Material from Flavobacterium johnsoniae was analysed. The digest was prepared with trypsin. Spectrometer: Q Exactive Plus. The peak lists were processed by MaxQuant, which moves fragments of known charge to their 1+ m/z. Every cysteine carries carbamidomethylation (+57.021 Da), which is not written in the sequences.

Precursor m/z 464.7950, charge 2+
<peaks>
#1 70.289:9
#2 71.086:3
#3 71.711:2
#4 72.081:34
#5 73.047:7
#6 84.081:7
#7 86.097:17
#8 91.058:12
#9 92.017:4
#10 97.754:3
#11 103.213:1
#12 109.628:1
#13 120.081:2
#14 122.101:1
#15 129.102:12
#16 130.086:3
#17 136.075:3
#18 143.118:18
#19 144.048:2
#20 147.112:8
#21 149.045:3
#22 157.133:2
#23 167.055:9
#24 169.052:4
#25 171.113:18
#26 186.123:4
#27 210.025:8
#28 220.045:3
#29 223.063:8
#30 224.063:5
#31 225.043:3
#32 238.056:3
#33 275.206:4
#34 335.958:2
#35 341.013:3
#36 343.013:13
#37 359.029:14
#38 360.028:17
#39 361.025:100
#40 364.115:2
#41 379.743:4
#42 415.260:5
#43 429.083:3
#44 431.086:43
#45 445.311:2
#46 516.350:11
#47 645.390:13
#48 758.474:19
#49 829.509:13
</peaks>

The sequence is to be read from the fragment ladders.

With m/z 464.7950 and charge 2+, the precursor has a neutral mass of 927.575 Da.

Reading from the C-terminal end, the y series starts at water plus a proton (19.018):
y1 147.112: +128.094 = K
y2 275.206: +128.094 = K
y4 445.311: +170.105 = possibly A + V, or G + L/I (order not shown)
y5 516.350: +71.039 = A
y6 645.390: +129.040 = E
y7 758.474: +113.084 = L/I
y8 829.509: +71.035 = A
How far from the last y ion to MH+? 99.07 = V

These steps get as far as VALEA<170.105>KK, leaving the gaps open. L stands for leucine or isoleucine, which have the same mass.

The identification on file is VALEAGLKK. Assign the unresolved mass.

170.105: GL, 170.106 by calculation
The peptide's calculated mass is 927.575 Da.

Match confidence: 0.99
Identified fragments: {"72.08": "immonium V", "84.08": "immonium K-NH3", "86.10": "immonium L/I", "129.10": "y1-H2O", "130.09": "y1-NH3", "143.12": "a2", "147.11": "y1", "171.11": "b2", "275.21": "y2", "379.74": "y7 2+", "415.26": "y8 2+", "445.31": "y4", "516.35": "y5", "645.39": "y6", "758.47": "y7", "829.51": "y8"}